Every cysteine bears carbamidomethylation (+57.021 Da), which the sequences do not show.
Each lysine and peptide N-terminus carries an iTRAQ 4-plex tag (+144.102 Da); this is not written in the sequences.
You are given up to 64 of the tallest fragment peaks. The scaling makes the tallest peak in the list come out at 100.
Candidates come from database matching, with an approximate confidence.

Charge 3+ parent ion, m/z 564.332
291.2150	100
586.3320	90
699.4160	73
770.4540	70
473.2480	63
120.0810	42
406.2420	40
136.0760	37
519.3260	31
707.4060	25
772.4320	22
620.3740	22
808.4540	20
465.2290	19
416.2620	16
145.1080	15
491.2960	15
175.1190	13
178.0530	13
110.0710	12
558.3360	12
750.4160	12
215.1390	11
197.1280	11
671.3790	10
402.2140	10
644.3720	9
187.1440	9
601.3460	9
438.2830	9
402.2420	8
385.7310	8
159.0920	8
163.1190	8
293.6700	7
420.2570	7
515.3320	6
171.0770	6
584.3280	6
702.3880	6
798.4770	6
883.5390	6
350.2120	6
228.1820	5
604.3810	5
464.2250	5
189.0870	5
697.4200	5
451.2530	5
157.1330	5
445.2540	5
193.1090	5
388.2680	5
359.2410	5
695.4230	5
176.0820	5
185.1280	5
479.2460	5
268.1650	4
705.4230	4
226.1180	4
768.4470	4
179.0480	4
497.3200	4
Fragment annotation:
291.2150 → y1 +K
406.2420 → y2 +D
519.3260 → y3 +L
620.3740 → y4 +T
707.4060 → y5 +S
808.4540 → y6 +T
402.2140 → b2 +EQ
473.2480 → b3 +A
586.3320 → b4 +I
699.4160 → b5 +L
770.4540 → b6 +A
883.5390 → b7 +L
445.2540 → a3
558.3360 → a4
157.1330 → int AI-CO
171.0770 → int TS-H2O
185.1280 → int AI
187.1440 → int LT-CO
189.0870 → int TS
197.1280 → int LT-H2O
215.1390 → int LT
145.1080 → tag ion
Top candidate: EQAILALTSTLDK
Conf.: confident
Modifications: only the fixed ones
Matched intensity: 62%
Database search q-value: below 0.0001
Neutral mass: 1689.974 Da
Residues the ladder does not order: E1-Q2

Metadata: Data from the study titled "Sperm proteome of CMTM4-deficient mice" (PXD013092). Sampled organism(s): Mus musculus. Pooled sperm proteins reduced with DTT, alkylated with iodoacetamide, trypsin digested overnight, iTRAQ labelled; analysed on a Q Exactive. Peptides were produced with trypsin as the protease. Instrument used: Q Exactive.